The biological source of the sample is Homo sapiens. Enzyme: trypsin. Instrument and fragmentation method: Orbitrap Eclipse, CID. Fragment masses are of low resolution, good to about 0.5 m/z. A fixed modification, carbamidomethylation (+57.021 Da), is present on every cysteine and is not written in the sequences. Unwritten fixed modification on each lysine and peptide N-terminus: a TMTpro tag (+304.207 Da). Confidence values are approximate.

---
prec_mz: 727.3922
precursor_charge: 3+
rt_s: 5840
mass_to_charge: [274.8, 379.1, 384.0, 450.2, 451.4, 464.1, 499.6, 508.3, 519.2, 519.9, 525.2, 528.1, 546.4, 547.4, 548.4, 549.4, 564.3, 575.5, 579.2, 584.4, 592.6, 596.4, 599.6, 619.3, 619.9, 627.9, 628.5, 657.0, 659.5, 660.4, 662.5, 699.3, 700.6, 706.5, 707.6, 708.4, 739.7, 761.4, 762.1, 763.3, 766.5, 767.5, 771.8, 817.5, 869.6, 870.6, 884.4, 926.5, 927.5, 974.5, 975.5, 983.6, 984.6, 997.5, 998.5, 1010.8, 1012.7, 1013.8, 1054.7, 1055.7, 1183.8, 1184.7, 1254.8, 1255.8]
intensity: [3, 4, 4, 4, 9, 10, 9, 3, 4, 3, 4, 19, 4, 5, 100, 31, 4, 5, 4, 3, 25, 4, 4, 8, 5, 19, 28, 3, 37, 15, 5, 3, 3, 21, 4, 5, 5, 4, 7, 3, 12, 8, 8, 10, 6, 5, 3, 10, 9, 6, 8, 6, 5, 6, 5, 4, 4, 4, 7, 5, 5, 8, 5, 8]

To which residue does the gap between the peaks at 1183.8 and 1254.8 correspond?
Gap 71.0: alanine (A), residue mass 71.0.

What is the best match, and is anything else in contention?
PGSLPLNAEACW[Dioxidation]PK
ID confidence: probable

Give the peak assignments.
274.8 -> y2^2+; 451.4 -> y1; 464.1 -> y4^2+; 499.6 -> y5^2+; 528.1 -> b8^2+; 546.4 -> b3; 548.4 -> y2; 549.4 -> y2 13C; 592.6 -> b9^2+; 599.6 -> y7^2+; 627.9 -> b10^2+; 659.5 -> b4; 660.4 -> b4 13C; 761.4 -> y10^2+; 766.5 -> y3; 767.5 -> y3 13C; 869.6 -> b6; 926.5 -> y4; 983.6 -> b7; 997.5 -> y5; 1054.7 -> b8; 1055.7 -> b8 13C; 1183.8 -> b9; 1254.8 -> b10

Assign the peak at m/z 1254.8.
Identity of m/z 1254.8: b10 - the first 10 residues (PGSLPLNAEA), charge 1+.

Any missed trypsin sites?
None.